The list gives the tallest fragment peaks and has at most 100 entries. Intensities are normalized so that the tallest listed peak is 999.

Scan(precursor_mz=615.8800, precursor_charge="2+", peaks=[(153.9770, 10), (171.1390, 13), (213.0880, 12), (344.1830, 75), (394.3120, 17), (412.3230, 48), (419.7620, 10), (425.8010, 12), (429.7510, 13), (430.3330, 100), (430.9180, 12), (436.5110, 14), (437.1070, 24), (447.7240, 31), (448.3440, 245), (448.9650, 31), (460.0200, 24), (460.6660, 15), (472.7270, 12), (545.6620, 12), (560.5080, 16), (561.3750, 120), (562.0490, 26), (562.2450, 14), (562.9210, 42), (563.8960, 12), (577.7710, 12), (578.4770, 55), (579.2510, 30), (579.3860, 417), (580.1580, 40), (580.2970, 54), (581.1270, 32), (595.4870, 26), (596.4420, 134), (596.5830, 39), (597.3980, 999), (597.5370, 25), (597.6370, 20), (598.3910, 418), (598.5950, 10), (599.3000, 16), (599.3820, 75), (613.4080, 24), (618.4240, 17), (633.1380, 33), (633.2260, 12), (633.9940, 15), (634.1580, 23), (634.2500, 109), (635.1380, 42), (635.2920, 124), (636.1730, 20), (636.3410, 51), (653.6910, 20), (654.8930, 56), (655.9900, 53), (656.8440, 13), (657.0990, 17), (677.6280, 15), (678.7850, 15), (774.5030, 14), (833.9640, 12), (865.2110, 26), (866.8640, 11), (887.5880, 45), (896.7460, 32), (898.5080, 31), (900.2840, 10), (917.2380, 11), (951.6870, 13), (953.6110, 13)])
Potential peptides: {"(itraq8)-LGVSILPDL": "favoured, 80%"}
Observed mass: 1229.745 Da
Identified fragments:
y3: 344.1830
b5: 774.5030
b6: 887.5880

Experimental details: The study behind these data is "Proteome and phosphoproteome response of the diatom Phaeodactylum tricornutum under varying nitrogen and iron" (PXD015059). Sampled organism(s): Phaeodactylum tricornutum. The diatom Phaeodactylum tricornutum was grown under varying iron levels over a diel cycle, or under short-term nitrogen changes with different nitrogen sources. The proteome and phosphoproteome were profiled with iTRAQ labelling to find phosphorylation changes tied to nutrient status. Experimental condition: material: cells. The digesting enzyme was trypsin. Measured on LTQ Orbitrap Velos.